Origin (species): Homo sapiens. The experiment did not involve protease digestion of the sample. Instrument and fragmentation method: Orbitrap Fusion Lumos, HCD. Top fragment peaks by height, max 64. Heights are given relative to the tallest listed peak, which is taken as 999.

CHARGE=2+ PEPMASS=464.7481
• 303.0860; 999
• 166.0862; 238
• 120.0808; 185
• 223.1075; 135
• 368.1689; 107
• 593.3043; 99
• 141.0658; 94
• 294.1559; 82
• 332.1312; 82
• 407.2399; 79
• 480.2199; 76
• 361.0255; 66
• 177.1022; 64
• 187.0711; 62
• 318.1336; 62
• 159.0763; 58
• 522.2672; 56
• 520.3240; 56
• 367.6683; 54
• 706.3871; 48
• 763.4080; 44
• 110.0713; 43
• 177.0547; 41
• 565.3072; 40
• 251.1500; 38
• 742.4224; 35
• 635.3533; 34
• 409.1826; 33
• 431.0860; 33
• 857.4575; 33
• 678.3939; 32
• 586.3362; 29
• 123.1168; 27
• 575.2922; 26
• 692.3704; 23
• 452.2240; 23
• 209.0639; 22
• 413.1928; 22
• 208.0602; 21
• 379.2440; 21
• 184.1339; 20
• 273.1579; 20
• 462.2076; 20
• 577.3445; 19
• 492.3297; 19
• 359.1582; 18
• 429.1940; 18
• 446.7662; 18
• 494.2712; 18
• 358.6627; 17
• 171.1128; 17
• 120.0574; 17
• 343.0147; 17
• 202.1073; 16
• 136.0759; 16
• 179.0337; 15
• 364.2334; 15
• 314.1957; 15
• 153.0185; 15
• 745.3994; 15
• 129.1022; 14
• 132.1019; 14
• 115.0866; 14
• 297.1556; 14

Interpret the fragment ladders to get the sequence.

In neutral form, the 2+ precursor at m/z 464.7481 has a mass of 927.482 Da.

Beginning at water plus a proton (19.018), read the y ions from the C-terminus:
y1 166.0862: +147.0684 = F
y2 223.1075: +57.0213 = G
y 586.3362: +363.2287 = a stretch of undetermined residues
y 742.4224: +156.0862 = a gap consistent with R, or G + V
y 857.4575: +115.0351 = D
Remaining mass between the last y ion and MH+: 71.03 = A

For the b series, read from the N-terminus and start from a proton (1.007):
b 187.0711: +186.0638 = a gap consistent with W, or A + D, or E + G
b 480.2199: +293.1488 = a gap consistent with H + R
b 593.3043: +113.0844 = L/I
b 706.3871: +113.0828 = L/I
b 763.4080: +57.0209 = G
From the final b ion to the whole peptide (MH+ minus water): 147.07 = F

b 480.2199 plus y 586.3362 differs from the neutral mass plus two protons by 137.06 = H

Together the steps give AD[156.0862]HLLGF, with each open stretch written as its mass. Read L as L or I.

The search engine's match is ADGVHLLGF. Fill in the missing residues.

156.0862: GV, 156.090 by calculation
Peptide mass: 927.481 Da (calculated).

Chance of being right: 0.99
Peak labels: 110.07 is imm. H; 120.08 is imm. F; 159.08 is a2; 166.09 is y1; 187.07 is b2; 223.11 is y2; 294.16 is int GVH; 297.16 is b6²⁺; 364.23 is int HLL; 407.24 is int GVHL; 409.18 is int DGVH; 452.22 is a5; 462.21 is b5-H2O; 480.22 is b5; 565.31 is a6; 575.29 is b6-H2O; 586.34 is y5; 593.30 is b6; 678.39 is a7; 706.39 is b7; 742.42 is y7; 745.40 is b8-H2O; 763.41 is b8; 857.46 is y8